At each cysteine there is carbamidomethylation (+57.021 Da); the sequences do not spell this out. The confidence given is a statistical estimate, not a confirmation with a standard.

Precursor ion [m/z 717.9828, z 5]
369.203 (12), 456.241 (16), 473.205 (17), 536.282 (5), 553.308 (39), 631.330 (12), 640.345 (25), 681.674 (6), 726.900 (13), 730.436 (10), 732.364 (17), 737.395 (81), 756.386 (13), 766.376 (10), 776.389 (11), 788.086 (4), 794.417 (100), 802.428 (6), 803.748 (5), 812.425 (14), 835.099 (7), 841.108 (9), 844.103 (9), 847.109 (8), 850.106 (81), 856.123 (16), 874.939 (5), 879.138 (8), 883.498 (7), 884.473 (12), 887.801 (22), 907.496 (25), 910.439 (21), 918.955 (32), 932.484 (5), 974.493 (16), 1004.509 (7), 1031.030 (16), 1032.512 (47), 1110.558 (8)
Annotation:
369.203: y7++
536.282: y5-NH3+
553.308: y5+
631.330: b11++
640.345: y6+
732.364: b13++
737.395: y7+
776.389: y8-H2O+
794.417: y8+
856.123: b24+++
874.939: b16++
907.496: y9+
910.439: b17++
974.493: b18++
1031.030: b19++
1032.512: b9+
Best hit: AGDQIRDYIKTSDSPTAKISFLGTLIGPSPPSPR [90%]
Modifications: none; Elemental formula: C159H257N43O51; Calculated mass: 3584.8839 Da; Matched intensity: 58%; Cleavages seen: 13 of 33; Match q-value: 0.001; Order not shown by the fragments: A1-I9, K10-T11, S12-D13, S14-T16, S20-T24, P30-R34

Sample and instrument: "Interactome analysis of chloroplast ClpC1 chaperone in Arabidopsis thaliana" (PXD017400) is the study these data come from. This one is from Arabidopsis thaliana. Sample details: material: rosette leaf, StrepTactin affinity eluate. Enzymatic digestion was performed using trypsin. MS/MS acquired on Q Exactive.